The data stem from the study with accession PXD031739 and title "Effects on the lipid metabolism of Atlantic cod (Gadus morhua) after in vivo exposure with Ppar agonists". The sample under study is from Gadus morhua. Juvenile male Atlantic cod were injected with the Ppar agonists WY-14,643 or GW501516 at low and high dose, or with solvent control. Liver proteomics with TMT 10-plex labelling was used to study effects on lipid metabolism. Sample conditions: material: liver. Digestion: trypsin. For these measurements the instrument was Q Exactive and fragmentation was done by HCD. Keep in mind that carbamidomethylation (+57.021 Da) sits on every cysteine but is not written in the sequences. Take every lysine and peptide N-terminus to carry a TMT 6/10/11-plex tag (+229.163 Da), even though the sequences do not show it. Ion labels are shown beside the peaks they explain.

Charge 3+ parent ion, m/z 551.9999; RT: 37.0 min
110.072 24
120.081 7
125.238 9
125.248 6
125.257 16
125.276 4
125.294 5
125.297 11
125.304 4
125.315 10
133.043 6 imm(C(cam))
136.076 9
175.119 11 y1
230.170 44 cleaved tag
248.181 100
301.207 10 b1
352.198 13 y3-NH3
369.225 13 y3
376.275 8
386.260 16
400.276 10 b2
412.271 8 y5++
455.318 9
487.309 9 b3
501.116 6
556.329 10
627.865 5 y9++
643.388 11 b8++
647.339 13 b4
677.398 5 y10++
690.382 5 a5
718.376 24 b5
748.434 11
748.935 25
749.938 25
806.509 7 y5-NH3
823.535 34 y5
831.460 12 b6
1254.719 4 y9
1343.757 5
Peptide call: AVSCALPKPPR
Match probability: 99%
PTMs: only the fixed ones; Elemental formula: C68[13C]8H130N18[15N]2O18S; Precursor error: -1.4 ppm; Intensity explained: 43%; Taxon: Gadus morhua; Order taken from the database: P7-K8